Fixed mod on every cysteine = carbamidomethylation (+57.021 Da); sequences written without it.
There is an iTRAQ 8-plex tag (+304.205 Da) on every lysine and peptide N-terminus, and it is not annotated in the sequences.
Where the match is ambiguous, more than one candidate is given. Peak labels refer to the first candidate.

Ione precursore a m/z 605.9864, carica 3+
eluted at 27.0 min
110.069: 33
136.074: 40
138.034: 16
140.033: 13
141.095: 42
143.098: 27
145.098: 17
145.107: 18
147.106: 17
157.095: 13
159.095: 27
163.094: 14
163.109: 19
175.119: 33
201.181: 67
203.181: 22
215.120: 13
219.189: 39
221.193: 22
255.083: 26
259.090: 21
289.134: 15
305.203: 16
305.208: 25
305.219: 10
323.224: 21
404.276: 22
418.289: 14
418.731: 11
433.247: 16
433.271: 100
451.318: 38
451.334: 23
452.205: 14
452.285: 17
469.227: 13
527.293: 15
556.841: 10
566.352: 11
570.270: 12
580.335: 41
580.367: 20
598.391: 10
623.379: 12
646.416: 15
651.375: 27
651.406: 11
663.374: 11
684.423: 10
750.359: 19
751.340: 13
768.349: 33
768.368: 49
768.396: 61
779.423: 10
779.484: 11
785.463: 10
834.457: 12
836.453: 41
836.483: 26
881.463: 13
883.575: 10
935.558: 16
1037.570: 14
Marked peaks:
136.074	Y immonium
175.119	y1
289.134	y2-NH3
433.271	b1
469.227	y3
570.270	y4
580.335	b2
623.379	a3
651.375	b3
750.359	y6-H2O
751.340	y6-NH3
768.368	y6
779.423	b4
836.453	b5
881.463	y7
Best hit: QFAQGVIPTTYMR [99%]
Chemical formula: C75[13C]7H130N21[15N]O22S | Cleavages seen: 10 of 12 | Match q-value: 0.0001 | Neutral mass: 1814.937 Da | Order taken from the database: P8-T9, Y11-M12

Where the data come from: organism=Arachis hypogaea. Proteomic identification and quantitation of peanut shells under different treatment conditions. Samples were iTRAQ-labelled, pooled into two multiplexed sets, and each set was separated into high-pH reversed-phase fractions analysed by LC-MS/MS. The sample was digested using trypsin. The mass spectrometer used for acquisition was TripleTOF 5600.